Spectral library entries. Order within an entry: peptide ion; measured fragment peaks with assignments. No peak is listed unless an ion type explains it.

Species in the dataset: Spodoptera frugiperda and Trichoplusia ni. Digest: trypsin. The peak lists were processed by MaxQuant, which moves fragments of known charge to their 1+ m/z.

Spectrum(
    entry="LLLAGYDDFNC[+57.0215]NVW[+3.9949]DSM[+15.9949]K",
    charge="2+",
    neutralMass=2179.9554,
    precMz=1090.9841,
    mass=[120.081,129.102,136.076,147.113,185.128,199.180,227.175,242.150,294.147,298.212,317.182,340.259,355.234,381.180,405.215,407.156,432.209,496.207,622.284,669.253,686.282,721.354,785.348,835.398,995.427,1059.416,1109.465,1173.464,1256.541,1486.586,1706.678],
    ab=[7,15,18,10,11,63,100,15,9,9,11,25,9,20,6,7,9,14,17,11,19,7,8,6,8,6,9,6,7,7,6],
    assignment=["Imm-F","y1-H2O+","Imm-Y","y1+","internal-LA","a2+","b2+","internal-LAG","y2+","internal-LLA","y3-CH4SO+","b3+","internal-LLAG","y3+","internal-LAGY","internal-AGYD","y4-CH4SO+","y4+","y5-CH4SO+","y5-NH3+","y5+","y6-CH4SO+","y6+","y7-CH4SO+","y8-CH4SO+","y8+","y9-CH4SO+","y9+","y10-CH4SO+","y12-CH4SO+","y14-CH4SO+"]
)
Match confidence: 0.90